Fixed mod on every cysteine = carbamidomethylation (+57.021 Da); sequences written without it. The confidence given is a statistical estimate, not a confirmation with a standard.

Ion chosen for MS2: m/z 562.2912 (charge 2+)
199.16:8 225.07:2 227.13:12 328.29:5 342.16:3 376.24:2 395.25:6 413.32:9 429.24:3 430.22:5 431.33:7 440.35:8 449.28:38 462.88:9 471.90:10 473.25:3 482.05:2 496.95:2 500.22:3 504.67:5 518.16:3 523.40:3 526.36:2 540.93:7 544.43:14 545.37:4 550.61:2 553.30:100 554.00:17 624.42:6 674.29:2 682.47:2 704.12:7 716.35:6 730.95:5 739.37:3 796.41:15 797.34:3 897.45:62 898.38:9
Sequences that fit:
  LLTGDTQGRY: 99%
Mods: none
Monoisotopic mass: 1122.5669 Da
Precursor mass error: +0.8 ppm
Matched intensity: 70%
Bond coverage: 7 of 9
Protein's organism: Homo sapiens
Measured neutral mass: 1122.568 Da
Order not fixed by the main ion series: G8-R9
Assignments:
199.16 8 a2
225.07 2 unassigned
227.13 12 b2
328.29 5 b3
342.16 3 unassigned
376.24 2 unassigned
395.25 6 y3
413.32 9 unassigned
429.24 3 unassigned
430.22 5 unassigned
431.33 7 unassigned
440.35 8 unassigned
449.28 38 y8++
462.88 9 b9-H2O++
471.90 10 b9++
473.25 3 unassigned
482.05 2 unassigned
496.95 2 unassigned
500.22 3 b5
504.67 5 unassigned
518.16 3 unassigned
523.40 3 y4
526.36 2 unassigned
540.93 7 unassigned
544.43 14 unassigned
545.37 4 unassigned
550.61 2 unassigned
553.30 100 p-H2O++
554.00 17 unassigned
624.42 6 y5
674.29 2 unassigned
682.47 2 unassigned
704.12 7 unassigned
716.35 6 unassigned
730.95 5 unassigned
739.37 3 y6
796.41 15 y7
797.34 3 y7 13C
897.45 62 y8
898.38 9 y8 13C

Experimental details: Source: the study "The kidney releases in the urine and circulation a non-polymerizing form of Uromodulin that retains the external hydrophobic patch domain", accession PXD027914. The sample material stems from Homo sapiens. Conditions of this sample: method: Orbitrap Fusion Lumos, chymotrypsin digest, CID. Cleaved with chymotrypsin. Tandem mass spectra were obtained by CID. The fragment scans are low resolution (about ±0.5 m/z).